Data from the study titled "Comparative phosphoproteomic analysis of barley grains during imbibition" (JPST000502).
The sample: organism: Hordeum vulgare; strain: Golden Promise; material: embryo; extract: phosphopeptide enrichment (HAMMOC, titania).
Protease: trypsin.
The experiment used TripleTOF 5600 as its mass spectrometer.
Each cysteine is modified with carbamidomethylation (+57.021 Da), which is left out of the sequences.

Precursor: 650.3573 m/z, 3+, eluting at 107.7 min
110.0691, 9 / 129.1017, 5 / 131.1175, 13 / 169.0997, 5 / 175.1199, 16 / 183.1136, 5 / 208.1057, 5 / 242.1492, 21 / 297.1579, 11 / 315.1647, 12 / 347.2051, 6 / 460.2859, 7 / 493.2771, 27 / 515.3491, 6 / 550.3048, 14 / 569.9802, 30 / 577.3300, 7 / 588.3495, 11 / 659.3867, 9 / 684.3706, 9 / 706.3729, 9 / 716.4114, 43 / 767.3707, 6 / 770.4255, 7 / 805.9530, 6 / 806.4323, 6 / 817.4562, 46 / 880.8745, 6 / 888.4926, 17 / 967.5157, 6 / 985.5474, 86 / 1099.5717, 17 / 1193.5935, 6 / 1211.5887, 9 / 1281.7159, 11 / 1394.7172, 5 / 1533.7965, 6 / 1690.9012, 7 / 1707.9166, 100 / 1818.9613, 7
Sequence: IQPAKEEHTTLGEALRR
P(correct): 0.90
Also possible: none
PTMs: none; Molecular formula: C83H141N27O27; Precursor mass error: +0.5 ppm; Bond coverage: 7 of 16; Observed mass: 1948.050 Da; Order not fixed by the main ion series: I1-Q2, H8-E13, A14-R16
Fragment annotation: 110.0691: H immonium; 175.1199: y1+; 242.1492: b2+; 297.1579: int QPA; 515.3491: y4+; 569.9802: y15+++; 577.3300: y10++; 684.3706: y6-NH3+; 706.3729: y12++; 770.4255: y13++; 805.9530: y14++; 1394.7172: y12-NH3+; 1690.9012: y15-NH3+; 1707.9166: y15+; 1818.9613: y16-NH3+